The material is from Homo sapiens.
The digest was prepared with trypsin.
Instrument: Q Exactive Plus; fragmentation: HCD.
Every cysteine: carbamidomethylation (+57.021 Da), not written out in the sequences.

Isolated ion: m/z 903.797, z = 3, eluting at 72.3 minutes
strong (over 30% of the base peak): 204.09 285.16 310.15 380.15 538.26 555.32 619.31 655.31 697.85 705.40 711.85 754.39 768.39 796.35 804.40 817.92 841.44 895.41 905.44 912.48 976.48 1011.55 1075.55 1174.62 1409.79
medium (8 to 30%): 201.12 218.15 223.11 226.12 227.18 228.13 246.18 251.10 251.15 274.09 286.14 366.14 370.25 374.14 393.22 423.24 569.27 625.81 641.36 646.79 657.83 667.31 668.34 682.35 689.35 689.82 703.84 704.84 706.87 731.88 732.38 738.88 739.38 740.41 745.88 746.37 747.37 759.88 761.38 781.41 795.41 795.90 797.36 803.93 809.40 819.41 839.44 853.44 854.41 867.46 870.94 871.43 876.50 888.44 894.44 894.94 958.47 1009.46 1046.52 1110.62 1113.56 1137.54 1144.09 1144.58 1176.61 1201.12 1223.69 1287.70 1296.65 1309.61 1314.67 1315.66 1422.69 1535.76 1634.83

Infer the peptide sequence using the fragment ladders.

The neutral mass calculated from the precursor m/z 903.797 and charge 3+ is 2708.369 Da.

y ions read from the C-terminal end; the starting point is water plus a proton (19.018):
y2 246.18: +227.16 = maybe K + V; order not shown
y3 393.22: +147.04 = M(+15.99)
y5 619.31: +226.09 = maybe E + P; order not shown
y6 747.37: +128.06 = Q
y7 804.40: +57.03 = G
y8 905.44: +101.04 = T
y9 976.48: +71.04 = A
y10 1075.55: +99.07 = V
y11 1174.62: +99.07 = V
y12 1287.70: +113.08 = L/I
From the last y ion to the intact peptide (MH+): 1421.68 = a gap that this step does not resolve

We read the b series from the N-terminus, starting from a proton (1.007):
b(n) 310.15: +309.14 = a gap that this step does not resolve
b(n) 423.24: +113.09 = L/I
b(n) 538.26: +115.02 = D
b(n) 667.31: +129.05 = E
b(n) 796.35: +129.04 = E
b(n) 895.41: +99.06 = V
b(n) 1009.46: +114.05 = N
b(n) 1309.61: +300.15 = a gap that this step does not resolve
b(n) 1422.69: +113.08 = L/I
b(n) 1535.76: +113.07 = L/I
b(n) 1634.83: +99.07 = V

Combined: {309.14}LDEEVN{300.15}LLVVATGQ{226.09}M[Oxidation]{227.16}. These steps give only the mass of each gap. Mass does not tell L from I, so L stands for either.

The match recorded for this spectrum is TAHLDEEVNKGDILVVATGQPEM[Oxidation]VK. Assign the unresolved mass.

TAH weighs 309.144, for the gap of 309.14.
KGD weighs 300.143, for the gap of 300.15.
PE weighs 226.095, for the gap of 226.09.
VK weighs 227.163, for the gap of 227.16.
Whole peptide: calculated 2708.369 Da, measured 2708.369.

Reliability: 0.99
Annotated peaks: int(QP) = 226.12, int(IL) = 227.18, y2 = 246.18, int(HL) = 251.15, int(GDI) = 286.14, b3 = 310.15, int(PEM[Oxidation]) = 374.14, y3 = 393.22, b4 = 423.24, b5 = 538.26, y5-CH4SO = 555.32, b10²⁺ = 569.27, y5 = 619.31, b12-NH3²⁺ = 646.79, b12²⁺ = 655.31, b6 = 667.31, b13²⁺ = 711.85, y6 = 747.37, b14-NH3²⁺ = 759.88, b14²⁺ = 768.39, b7 = 796.35, y7 = 804.40, b15-NH3²⁺ = 809.40, b15²⁺ = 817.92, y8-CH4SO = 841.44, b16²⁺ = 867.46, b8 = 895.41, y8 = 905.44, y9-CH4SO = 912.48, y9-H2O = 958.47, y9 = 976.48, b9 = 1009.46, y10-CH4SO = 1011.55, y10 = 1075.55, y11-CH4SO = 1110.62, y21²⁺ = 1144.09, y11 = 1174.62, y12 = 1287.70, b12 = 1309.61, b13 = 1422.69, b14 = 1535.76, b15 = 1634.83